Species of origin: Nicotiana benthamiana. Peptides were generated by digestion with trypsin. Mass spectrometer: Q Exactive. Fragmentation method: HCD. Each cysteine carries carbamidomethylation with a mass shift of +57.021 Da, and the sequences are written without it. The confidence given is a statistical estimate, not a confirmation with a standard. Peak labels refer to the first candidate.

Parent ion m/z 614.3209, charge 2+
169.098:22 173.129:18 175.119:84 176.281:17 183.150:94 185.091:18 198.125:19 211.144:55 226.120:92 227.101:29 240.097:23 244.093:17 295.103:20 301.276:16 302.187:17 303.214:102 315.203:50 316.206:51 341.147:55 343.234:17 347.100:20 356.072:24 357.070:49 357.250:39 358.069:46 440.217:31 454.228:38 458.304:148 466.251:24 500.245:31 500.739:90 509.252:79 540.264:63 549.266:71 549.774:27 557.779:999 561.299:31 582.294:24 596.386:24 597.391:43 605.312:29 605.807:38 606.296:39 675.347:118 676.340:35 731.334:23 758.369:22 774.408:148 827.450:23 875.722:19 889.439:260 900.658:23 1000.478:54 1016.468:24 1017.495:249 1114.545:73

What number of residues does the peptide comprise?
Length: 10 residues.

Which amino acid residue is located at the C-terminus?
Arginine, symbol R.

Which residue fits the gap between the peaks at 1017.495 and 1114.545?
Gap: 97.050 | Match: proline (P) | Residue mass: 97.053

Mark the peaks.
- y1, 175.119
- y2, 303.214
- y4, 561.299
- y5, 675.347
- y6, 774.408
- y7, 889.439
- y8, 1017.495
- y8 2+, 509.252
- y9, 1114.545
- y9 2+, 557.779
- b2, 211.144
- b4, 454.228
- y8-NH3, 1000.478
- y8-H2O 2+, 500.245
- y8-NH3 2+, 500.739
- y9-NH3 2+, 549.266
- a2, 183.150
- precursor-H2O 2+, 605.312
- precursor-NH3 2+, 605.807
- internal-PQ-CO, 198.125
- internal-PQ, 226.120
- internal-QD, 244.093
- internal-PQD, 341.147
- internal-PQDV, 440.217

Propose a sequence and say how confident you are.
{"LPQDVNEEKR": "98%"}

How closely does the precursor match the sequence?
From the calculated m/z, 614.3200, an error of +1.4 ppm follows.

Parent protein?
PDR-type ACB transporter (NbPDR2a, A0A0H5AWB5), residues 952 to 961.

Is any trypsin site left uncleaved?
1 (after K9).